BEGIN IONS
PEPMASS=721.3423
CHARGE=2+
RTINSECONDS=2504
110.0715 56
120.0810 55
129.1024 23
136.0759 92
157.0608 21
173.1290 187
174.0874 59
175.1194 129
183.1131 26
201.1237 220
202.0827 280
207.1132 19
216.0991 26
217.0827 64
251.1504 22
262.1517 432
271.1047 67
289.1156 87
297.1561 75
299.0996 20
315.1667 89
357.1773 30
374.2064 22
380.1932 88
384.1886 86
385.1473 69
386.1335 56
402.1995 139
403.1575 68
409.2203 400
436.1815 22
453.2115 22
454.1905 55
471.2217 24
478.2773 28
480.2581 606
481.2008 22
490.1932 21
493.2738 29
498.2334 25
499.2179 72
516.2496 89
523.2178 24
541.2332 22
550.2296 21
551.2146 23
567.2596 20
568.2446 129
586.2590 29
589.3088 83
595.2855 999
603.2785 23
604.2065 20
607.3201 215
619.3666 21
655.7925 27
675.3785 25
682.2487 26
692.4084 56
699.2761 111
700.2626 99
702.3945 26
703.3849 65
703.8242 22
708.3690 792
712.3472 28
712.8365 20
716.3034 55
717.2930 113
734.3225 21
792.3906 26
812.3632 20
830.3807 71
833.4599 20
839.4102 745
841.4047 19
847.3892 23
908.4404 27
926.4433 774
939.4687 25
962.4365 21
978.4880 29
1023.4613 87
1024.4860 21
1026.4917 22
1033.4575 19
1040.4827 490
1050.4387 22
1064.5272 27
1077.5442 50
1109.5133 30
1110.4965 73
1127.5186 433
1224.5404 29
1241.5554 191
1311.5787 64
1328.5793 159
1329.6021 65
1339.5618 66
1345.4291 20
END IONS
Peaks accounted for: y1 (175.12), y2 (262.15), y3 (409.22), y4 (480.26), y5 (595.29), y6 (708.37), y7 (839.41), y8 (926.44), y9 (1040.48), y10 (1127.52), y11 (1241.56), b2 (201.12), b3 (315.17), b4 (402.20), b6 (603.28), b7 (734.32), b9 (962.44), b10 (1033.46), y8-H2O (908.44), y9-NH3 (1023.46), y10-H2O (1109.51), y10-NH3 (1110.50), y11-NH3 (1224.54), y12-NH3 (1311.58), y12-H2O++ (655.79), b2-H2O (183.11), b3-H2O (297.16), b4-H2O (384.19), b5-H2O (498.23), b5-NH3 (499.22), b7-H2O (716.30), b7-NH3 (717.29), b8-NH3 (830.38), a2 (173.13), a4 (374.21), p-NH3++ (712.84), internal-SN-CO (174.09), internal-SN (202.08), internal-SNS-H2O (271.10), internal-SNS (289.12), internal-SNSN (403.16), imm F (120.08)
Candidates:
1. ISNSNSMIDAFSR (prob. 99%)
Modifications: none
Elemental formula: C59H96N18O22S
Monoisotopic mass: 1440.6667 Da
Protein match: Calcium-activated chloride channel regulator 2 (CLCA2, Q9UQC9)
Protein positions: 470-482
Precursor neutral mass: 1440.670 Da
Order not shown by the fragments: I1-S2

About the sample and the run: The sample was obtained from Homo sapiens. For these spectra the fragmentation method was HCD.